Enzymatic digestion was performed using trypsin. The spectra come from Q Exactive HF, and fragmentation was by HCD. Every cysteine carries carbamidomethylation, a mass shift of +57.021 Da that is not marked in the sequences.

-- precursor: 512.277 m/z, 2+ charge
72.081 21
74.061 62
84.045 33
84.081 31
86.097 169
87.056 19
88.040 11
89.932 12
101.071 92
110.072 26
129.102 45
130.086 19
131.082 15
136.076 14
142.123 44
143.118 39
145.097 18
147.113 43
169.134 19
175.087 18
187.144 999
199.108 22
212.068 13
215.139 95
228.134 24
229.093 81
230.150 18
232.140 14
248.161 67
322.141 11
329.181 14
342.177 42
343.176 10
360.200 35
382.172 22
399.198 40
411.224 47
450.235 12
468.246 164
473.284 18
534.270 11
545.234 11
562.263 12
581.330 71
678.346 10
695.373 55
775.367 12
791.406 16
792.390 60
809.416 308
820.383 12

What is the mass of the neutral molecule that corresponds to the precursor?
Neutral mass: 1022.539 Da; formula: (m/z − 1.00728) × 2.

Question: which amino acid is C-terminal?
Lysine (K)

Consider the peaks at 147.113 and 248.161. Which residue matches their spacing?
A residue mass of 101.048, that of threonine (T), matches the observed gap of 101.048.

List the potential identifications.
TINNIGYTK, confident

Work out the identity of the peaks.
147.113 y1, 248.161 y2, 411.224 y3, 468.246 y4, 581.330 y5, 695.373 y6, 809.416 y7, 215.139 b2, 329.181 b3, 129.102 y1-18, 130.086 y1-17, 230.150 y2-18, 450.235 y4-18, 678.346 y6-17, 791.406 y7-18, 792.390 y7-17, 74.061 a1, 187.144 a2, 228.134 internal-IN, 229.093 internal-NN, 322.141 internal-GYT, 342.177 internal-INN, 399.198 internal-NNIG, 84.081 immonium K-17, 86.097 immonium L/I, 87.056 immonium N, 136.076 immonium Y

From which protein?
S-adenosylmethionine synthase (metK, D8DT36), residues 71 to 79.

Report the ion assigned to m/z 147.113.
m/z 147.113 = y1; the last residue (K), charge 1+.

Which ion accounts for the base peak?
The peak at m/z 187.144 comes from a2, that is, the first 2 residues (TI), charge 1+, minus CO.

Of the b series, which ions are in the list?
b2 and b3.